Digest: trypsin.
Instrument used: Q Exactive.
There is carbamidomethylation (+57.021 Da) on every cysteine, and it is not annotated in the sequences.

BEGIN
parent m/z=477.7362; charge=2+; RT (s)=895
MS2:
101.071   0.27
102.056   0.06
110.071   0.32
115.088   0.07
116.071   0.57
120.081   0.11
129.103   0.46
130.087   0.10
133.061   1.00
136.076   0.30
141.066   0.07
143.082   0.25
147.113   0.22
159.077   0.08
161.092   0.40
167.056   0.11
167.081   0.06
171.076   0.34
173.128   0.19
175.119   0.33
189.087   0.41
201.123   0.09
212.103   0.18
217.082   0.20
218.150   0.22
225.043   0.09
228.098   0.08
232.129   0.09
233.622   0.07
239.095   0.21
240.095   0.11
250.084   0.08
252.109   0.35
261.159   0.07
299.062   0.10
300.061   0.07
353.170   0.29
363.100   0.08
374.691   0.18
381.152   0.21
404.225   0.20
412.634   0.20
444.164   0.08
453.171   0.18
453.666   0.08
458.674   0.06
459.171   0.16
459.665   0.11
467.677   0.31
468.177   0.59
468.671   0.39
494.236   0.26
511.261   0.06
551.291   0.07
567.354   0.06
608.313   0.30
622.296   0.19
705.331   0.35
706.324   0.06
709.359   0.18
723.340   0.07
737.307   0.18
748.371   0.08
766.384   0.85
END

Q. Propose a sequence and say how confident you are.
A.
1. STGTGFQTR 0.99

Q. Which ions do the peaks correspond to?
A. {"y1": 175.12, "y3": 404.23, "y4": 551.29, "y5": 608.31, "y6": 709.36, "y7": 766.38, "b2": 189.09, "y7-H2O": 748.37, "y7-H2O++": 374.69, "b2-H2O": 171.08, "b3-H2O": 228.10, "a2": 161.09, "imm(Q)": 101.07, "imm(F)": 120.08}